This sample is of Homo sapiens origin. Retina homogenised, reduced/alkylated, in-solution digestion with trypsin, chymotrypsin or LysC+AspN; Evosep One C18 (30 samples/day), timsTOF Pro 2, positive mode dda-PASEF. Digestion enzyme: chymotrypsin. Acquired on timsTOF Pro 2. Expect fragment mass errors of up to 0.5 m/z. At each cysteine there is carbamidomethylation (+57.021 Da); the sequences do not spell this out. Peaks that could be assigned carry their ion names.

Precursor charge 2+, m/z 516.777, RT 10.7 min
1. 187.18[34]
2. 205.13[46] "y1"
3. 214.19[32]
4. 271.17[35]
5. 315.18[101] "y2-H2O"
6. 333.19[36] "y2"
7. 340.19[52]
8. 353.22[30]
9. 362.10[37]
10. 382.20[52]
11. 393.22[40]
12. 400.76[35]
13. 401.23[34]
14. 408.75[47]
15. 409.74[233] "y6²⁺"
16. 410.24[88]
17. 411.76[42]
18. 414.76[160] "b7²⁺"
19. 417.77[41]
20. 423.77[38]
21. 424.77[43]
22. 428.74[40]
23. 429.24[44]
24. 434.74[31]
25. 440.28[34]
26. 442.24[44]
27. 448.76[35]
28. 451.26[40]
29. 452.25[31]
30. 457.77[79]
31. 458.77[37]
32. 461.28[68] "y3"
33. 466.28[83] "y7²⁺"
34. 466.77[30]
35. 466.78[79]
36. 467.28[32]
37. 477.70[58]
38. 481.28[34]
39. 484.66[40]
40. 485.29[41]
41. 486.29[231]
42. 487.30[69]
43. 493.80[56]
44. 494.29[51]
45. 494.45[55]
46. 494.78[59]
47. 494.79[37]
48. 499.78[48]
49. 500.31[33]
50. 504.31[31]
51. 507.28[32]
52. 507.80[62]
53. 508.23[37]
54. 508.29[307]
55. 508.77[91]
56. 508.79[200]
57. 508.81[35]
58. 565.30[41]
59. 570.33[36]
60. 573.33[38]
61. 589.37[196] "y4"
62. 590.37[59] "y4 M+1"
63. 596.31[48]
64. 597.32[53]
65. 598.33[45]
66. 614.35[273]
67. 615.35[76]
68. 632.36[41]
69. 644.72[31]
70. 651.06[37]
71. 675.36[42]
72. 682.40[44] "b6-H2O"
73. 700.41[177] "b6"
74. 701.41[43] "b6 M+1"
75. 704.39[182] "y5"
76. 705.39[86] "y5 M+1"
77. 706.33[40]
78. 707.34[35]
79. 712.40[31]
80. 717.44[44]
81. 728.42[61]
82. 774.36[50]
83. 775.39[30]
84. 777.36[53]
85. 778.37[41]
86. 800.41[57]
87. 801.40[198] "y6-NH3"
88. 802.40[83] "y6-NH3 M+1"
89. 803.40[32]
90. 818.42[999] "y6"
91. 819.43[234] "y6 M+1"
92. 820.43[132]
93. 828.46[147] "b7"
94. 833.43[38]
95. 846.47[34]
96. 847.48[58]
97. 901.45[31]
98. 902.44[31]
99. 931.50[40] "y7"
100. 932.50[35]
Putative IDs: {"TLNDKKQW": 0.99}
Bonds covered: 7 of 7; Precursor neutral mass: 1031.539 Da